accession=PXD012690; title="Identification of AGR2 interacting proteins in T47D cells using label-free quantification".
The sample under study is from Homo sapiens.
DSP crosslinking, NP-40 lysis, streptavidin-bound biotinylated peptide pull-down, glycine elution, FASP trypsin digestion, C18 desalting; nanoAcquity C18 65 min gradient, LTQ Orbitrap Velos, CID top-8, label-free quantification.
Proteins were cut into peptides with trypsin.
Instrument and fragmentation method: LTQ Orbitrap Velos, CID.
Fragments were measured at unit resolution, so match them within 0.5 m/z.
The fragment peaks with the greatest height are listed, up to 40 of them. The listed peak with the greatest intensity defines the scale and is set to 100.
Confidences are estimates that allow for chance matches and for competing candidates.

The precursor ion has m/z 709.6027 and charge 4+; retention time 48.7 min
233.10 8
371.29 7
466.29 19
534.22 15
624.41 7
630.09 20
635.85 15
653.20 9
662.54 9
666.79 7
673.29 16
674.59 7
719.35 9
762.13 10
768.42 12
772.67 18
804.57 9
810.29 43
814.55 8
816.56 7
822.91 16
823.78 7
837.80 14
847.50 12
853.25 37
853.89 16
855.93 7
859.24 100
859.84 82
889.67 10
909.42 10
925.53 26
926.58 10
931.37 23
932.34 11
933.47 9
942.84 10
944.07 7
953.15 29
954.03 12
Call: FIMLNLM(+15.99)HETTDKNLSPDGQYVPR
Probability correct: 50%
Alternative assignments: FIM(+15.99)LNLMHETTDKNLSPDGQYVPR, probability 35%
Observed mass: 2834.382 Da
Fragment annotation (best match): 859.24 y22(3+) | 853.25 b14(2+) | 953.15 b16(2+) | 931.37 y8 | 466.29 y8(2+) | 635.85 b16(3+) | 534.22 y4 | 932.34 y8+i | 909.42 b15(2+) | 662.54 y5 | 653.20 y17(3+) | 719.35 y6 | 233.10 a2 | 371.29 y3 | 674.59 b11(2+)